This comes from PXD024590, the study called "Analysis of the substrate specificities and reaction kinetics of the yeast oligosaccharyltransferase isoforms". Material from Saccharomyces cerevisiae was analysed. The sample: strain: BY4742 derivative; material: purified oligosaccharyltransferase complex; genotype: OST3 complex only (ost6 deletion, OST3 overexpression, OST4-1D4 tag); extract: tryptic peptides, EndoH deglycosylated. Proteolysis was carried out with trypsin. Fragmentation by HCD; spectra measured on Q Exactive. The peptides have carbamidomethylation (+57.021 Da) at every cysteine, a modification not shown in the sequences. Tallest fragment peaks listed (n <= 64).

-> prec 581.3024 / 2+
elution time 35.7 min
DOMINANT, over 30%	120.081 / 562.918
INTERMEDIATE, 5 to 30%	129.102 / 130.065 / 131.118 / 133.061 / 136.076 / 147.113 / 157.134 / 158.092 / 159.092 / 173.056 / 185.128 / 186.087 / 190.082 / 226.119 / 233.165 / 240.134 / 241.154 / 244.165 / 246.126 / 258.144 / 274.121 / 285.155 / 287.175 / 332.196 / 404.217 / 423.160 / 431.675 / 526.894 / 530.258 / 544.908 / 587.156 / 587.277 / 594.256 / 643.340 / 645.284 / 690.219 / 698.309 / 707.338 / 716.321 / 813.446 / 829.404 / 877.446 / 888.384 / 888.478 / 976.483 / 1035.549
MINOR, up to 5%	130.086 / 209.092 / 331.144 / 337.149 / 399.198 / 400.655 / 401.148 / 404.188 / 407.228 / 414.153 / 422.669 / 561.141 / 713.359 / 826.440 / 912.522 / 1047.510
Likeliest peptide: LAFLESTHDK picked at isotope +1 (high)
Modifications: none
Calculated monoisotopic mass: 1159.5873 Da
Explained intensity: 26%
Bonds covered: 7 of 9
Order not shown by the fragments: S6-T7, H8-D9
Explained peaks:
  147.113 y1 +K
  399.198 y3 +HD
  587.277 y5 +ST
  716.321 y6 +E
  829.404 y7 +L
  1047.510 y9 +AF
  185.128 b2 +LA
  332.196 b3 +F
  129.102 y1-H2O
  130.086 y1-NH3
  698.309 y6-H2O
  643.340 b6-H2O
  157.134 a2
  120.081 F immonium